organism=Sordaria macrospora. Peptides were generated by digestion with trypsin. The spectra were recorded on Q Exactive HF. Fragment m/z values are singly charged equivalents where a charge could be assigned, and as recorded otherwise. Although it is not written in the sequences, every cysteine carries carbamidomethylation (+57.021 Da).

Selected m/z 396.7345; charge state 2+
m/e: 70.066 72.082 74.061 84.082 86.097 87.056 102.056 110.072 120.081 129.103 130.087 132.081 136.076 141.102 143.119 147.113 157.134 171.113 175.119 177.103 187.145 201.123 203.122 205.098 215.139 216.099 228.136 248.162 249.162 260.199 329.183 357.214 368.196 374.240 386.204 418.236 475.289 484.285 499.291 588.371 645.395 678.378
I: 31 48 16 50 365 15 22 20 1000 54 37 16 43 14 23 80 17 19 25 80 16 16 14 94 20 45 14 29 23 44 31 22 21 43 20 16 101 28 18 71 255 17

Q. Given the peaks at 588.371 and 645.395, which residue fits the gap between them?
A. The two peaks differ by 57.024; this matches glycine (G), residue mass 57.021.

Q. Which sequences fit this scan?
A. FGLTNLK (0.99)

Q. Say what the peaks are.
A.
- 74.061: imm(T)
- 84.082: imm(K-NH3)
- 86.097: imm(L/I)
- 87.056: imm(N)
- 120.081: imm(F)
- 129.103: y1-H2O
- 130.087: y1-NH3
- 143.119: internal GL-CO
- 147.113: y1
- 171.113: internal GL
- 177.103: a2
- 187.145: internal LT-CO
- 205.098: b2
- 215.139: internal LT
- 216.099: internal TN
- 228.136: internal NL
- 260.199: y2
- 329.183: internal LTN
- 357.214: y3-NH3
- 374.240: y3
- 386.204: internal GLTN
- 475.289: y4
- 588.371: y5
- 645.395: y6

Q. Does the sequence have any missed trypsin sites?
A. Zero missed sites.

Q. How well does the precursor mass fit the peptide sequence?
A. The expected m/z is 396.7343, making the error +0.4 ppm.

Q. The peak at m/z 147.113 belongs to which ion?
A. The peak at m/z 147.113 belongs to y1, i.e. the last residue (K), charge 1+.

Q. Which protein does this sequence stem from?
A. BTB domain-containing protein (SMACR_08814, A0A8S8ZJ08), residues 176 to 182.